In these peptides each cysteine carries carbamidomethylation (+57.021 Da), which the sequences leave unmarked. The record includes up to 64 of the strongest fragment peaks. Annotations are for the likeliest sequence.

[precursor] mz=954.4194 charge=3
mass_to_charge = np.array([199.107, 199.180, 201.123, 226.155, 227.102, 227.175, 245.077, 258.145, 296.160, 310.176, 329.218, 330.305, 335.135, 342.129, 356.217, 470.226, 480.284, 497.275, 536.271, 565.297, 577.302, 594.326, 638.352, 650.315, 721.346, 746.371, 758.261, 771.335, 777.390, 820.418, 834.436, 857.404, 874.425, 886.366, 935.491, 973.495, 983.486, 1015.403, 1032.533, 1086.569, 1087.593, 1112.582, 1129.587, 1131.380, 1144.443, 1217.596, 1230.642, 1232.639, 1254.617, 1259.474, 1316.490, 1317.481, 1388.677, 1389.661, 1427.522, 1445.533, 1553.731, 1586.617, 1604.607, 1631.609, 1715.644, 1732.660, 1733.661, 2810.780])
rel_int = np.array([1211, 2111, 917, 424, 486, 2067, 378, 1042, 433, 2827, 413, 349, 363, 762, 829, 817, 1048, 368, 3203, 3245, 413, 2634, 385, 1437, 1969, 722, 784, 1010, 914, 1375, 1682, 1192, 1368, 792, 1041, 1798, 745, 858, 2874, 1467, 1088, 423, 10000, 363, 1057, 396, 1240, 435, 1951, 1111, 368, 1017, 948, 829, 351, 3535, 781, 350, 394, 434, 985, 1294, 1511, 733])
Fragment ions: {"310.176": "y2", "536.271": "y4", "650.315": "y5", "721.346": "y6", "834.436": "y7", "935.491": "y8", "1032.533": "y9", "1129.587": "y10", "565.297": "y10²⁺", "1230.642": "y11", "226.155": "b2", "470.226": "b4", "771.335": "b6", "886.366": "b7", "1015.403": "b8", "1144.443": "b9", "1259.474": "b10", "1316.490": "b11", "1445.533": "b12", "1631.609": "b13", "1732.660": "b14", "227.102": "b4-NH3²⁺", "1427.522": "b12-H2O", "1715.644": "b14-NH3", "199.107": "internal TP", "245.077": "internal ED", "296.160": "internal TPP", "342.129": "internal PED", "480.284": "internal PPTIA", "497.275": "internal PTIAN", "594.326": "internal PPTIAN", "758.261": "internal PEDWDD", "1733.661": "b14 isotope"}
Putative IDs:
1. KPEDWDDEEDGEWTPPTIANPEYK, high, 99%
Calculated monoisotopic mass: 2860.2352 Da
Error: +0.4 ppm
Matched intensity: 65%
Backbone bonds with an ion: 18 of 23
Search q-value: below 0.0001
Neutral mass: 2860.236 Da
Further peaks fit a co-eluting peptide: LLEYGNMLVQEQENVK/2 at m/z 953.98, with b2 227.175, b3 356.217, y6 746.371, y7 874.425, y8 973.495, y12 1388.677

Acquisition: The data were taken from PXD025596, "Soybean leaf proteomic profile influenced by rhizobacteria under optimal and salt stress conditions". Species: Glycine max. Proteins were digested with trypsin. Instrument | Q Exactive HF.